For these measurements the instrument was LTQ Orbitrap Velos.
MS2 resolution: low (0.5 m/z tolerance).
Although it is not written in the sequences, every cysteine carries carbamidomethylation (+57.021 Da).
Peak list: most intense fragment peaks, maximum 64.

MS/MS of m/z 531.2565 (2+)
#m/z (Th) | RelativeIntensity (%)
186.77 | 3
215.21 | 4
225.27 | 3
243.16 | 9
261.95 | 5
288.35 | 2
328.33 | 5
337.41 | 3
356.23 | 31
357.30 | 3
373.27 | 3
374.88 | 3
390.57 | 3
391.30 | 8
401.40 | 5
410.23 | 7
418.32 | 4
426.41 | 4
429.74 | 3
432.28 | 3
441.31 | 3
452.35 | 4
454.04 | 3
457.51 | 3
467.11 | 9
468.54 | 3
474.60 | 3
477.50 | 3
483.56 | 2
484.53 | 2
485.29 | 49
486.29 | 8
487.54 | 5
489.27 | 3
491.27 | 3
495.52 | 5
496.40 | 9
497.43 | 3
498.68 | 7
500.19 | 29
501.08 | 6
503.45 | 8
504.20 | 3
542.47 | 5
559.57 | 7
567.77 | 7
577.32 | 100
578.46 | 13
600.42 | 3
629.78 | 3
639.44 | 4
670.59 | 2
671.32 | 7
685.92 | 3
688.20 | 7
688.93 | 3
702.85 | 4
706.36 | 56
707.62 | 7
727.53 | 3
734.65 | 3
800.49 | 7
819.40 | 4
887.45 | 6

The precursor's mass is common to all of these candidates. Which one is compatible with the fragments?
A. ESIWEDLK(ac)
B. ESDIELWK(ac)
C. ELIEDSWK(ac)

C
Matched b and y ions: 1 for A, 2 for B and 10 for C.

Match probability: 99%
Explained peaks: 577.32 = y4+ | 706.36 = y5+ +E | 819.40 = y6+ +I | 467.11 = y7++ +L | 243.16 = b2+ +EL | 356.23 = b3+ +I | 485.29 = b4+ +E | 600.42 = b5+ +D | 215.21 = a2+ | 328.33 = a3+ | 486.29 = b4+ M+1 | 578.46 = y4+ M+1